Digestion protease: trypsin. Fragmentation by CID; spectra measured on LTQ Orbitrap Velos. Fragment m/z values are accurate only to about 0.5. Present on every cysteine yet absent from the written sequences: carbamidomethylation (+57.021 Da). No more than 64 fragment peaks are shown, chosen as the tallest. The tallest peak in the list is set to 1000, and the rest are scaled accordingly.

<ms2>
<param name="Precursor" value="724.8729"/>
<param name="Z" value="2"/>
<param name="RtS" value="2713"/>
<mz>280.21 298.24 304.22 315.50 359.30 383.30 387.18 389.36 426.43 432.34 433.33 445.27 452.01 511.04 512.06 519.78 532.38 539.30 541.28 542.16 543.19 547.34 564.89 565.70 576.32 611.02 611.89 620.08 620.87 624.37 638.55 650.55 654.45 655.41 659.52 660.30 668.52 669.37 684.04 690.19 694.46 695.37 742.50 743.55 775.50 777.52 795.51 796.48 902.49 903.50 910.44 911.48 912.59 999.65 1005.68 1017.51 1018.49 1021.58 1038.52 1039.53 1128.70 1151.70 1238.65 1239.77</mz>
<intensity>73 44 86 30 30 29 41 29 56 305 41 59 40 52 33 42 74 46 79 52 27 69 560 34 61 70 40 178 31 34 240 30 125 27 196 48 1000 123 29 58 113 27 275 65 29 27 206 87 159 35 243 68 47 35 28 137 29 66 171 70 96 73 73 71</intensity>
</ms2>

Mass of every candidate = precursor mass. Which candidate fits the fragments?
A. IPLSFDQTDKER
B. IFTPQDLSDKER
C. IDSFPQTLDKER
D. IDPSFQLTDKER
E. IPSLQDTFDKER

(E)
Matching the b and y ions to the spectrum gives 10 for A, 6 for B, 9 for C, 8 for D and 18 for E.

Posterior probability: 99%
Identified fragments: {"y11(2+)": 668.52, "y3": 432.34, "y7": 910.44, "y6": 795.51, "y11-H2O(2+)": 659.52, "y10(2+)": 620.08, "y8": 1038.52, "b8": 902.49, "b9": 1017.51, "b6": 654.45, "y5": 694.46, "b10-NH3": 1128.70, "y6 isotope": 796.48, "y2": 304.22, "b3-H2O": 280.21, "y9": 1151.70, "y10": 1238.65, "y10 isotope": 1239.77, "y8 isotope": 1039.53, "y4": 547.34, "y7 isotope": 911.48, "y8-NH3": 1021.58, "y9(2+)": 576.32, "b5": 539.30, "b3": 298.24, "y8(2+)": 519.78, "y3 isotope": 433.33, "b8 isotope": 903.50, "b9 isotope": 1018.49, "a4": 383.30, "b6 isotope": 655.41, "y5 isotope": 695.37, "y6-H2O": 777.52}